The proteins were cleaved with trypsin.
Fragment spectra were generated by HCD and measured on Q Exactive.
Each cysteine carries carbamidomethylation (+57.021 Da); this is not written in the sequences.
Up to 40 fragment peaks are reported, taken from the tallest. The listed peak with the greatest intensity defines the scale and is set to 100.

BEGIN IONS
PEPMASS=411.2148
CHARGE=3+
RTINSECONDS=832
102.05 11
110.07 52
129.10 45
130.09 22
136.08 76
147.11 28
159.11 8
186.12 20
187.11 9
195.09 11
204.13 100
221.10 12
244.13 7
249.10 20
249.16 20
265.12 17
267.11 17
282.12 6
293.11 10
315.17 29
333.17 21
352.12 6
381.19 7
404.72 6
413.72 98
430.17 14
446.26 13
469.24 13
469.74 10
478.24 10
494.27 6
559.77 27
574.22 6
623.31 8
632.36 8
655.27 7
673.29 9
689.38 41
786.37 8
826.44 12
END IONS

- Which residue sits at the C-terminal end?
  Lysine (K)

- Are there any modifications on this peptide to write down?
  No modification to report.

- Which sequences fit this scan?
  IYEHGSVIEGK (confidence 99%)

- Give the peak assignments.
  102.05: E immonium
110.07: H immonium
129.10: y1-H2O
130.09: y1-NH3
136.08: Y immonium
147.11: y1
186.12: y2-H2O
187.11: y2-NH3
195.09: HG internal
204.13: y2
244.13: GSV internal
249.10: EH-H2O internal
249.16: a2
265.12: YE-CO internal
267.11: EH internal
282.12: HGS internal
293.11: YE internal
315.17: y3-H2O
333.17: y3
381.19: HGSV internal
404.72: y8-H2O²⁺
413.72: y8²⁺
430.17: YEH internal
446.26: y4
469.24: y9-H2O²⁺
478.24: y9²⁺
559.77: y10²⁺
632.36: y6
689.38: y7
786.37: b7
826.44: y8

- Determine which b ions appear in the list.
  b7.